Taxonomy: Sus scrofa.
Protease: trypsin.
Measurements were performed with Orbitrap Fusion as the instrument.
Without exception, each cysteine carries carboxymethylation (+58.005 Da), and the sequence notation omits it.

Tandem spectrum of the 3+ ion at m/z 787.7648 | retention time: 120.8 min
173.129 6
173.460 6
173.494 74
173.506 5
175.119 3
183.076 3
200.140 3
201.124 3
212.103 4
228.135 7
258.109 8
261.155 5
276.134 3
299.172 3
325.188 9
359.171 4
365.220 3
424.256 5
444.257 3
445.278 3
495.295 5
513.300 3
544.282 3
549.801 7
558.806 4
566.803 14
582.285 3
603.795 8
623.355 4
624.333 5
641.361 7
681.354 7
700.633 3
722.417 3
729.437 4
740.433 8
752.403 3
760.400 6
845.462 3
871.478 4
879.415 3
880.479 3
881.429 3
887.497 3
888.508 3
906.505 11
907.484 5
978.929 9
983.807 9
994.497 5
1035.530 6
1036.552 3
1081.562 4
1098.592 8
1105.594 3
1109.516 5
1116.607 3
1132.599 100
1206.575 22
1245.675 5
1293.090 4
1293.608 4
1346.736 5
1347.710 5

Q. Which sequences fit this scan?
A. VQATLQVFQTLPEENYLVLR
Match confidence: 0.99

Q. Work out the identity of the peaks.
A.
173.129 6 ?
173.460 6 ?
173.494 74 ?
173.506 5 ?
175.119 3 y1
183.076 3 ?
200.140 3 a2
201.124 3 ?
212.103 4 ?
228.135 7 b2
258.109 8 ?
261.155 5 ?
276.134 3 int. FQ
299.172 3 b3
325.188 9 ?
359.171 4 ?
365.220 3 ?
424.256 5 ?
444.257 3 ?
445.278 3 ?
495.295 5 b5-H2O
513.300 3 b5
544.282 3 ?
549.801 7 ?
558.806 4 ?
566.803 14 y9 2+
582.285 3 ?
603.795 8 ?
623.355 4 ?
624.333 5 b6-NH3
641.361 7 b6
681.354 7 ?
700.633 3 ?
722.417 3 b7-H2O
729.437 4 ?
740.433 8 b7
752.403 3 ?
760.400 6 ?
845.462 3 ?
871.478 4 ?
879.415 3 ?
880.479 3 ?
881.429 3 ?
887.497 3 b8
888.508 3 b8 M+1
906.505 11 y7
907.484 5 ?
978.929 9 ?
983.807 9 ?
994.497 5 ?
1035.530 6 ?
1036.552 3 ?
1081.562 4 ?
1098.592 8 b10-H2O
1105.594 3 ?
1109.516 5 ?
1116.607 3 b10
1132.599 100 y9
1206.575 22 ?
1245.675 5 y10
1293.090 4 ?
1293.608 4 ?
1346.736 5 y11
1347.710 5 ?

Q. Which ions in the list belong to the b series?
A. b2, b3, b5, b6, b7, b8 and b10.

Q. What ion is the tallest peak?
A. The identity of the m/z 1132.599 peak is y9: the last 9 residues (PEENYLVLR), charge 1+.

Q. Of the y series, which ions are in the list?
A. y1, y7, y9, y10 and y11.

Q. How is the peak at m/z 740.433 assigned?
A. The m/z 740.433 peak is b7, meaning the first 7 residues (VQATLQV), charge 1+.